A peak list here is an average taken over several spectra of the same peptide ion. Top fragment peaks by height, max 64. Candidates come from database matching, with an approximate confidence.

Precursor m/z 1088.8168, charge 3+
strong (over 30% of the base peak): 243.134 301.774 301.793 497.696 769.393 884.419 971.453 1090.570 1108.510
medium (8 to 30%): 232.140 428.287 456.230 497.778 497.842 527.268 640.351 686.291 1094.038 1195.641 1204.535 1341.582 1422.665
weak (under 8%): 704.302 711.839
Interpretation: EILNTDSMHYHGSNAGN[Deamidated]GGTVHSDEIASHGR
Assignment confidence: 80%
Next best: EILNTDSMHYHGSN[Deamidated]AGNGGTVHSDEIASHGR (5%); something unlisted (15%)
Localization is not certain.
From protein: 1,4-alpha-glucan branching enzyme GlgB (glgB, P07762)
Organism: Escherichia coli
Assignments for the leading candidate:
971.453  y9
1108.510  y10
243.134  b2
769.393  y7
884.419  y8
527.268  y5
456.230  y4
232.140  y2
1341.582  b11
1204.535  b10
640.351  y6
1422.665  y14
711.839  y14^2

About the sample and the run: Species of origin: Escherichia coli. How were the ions fragmented? By HCD.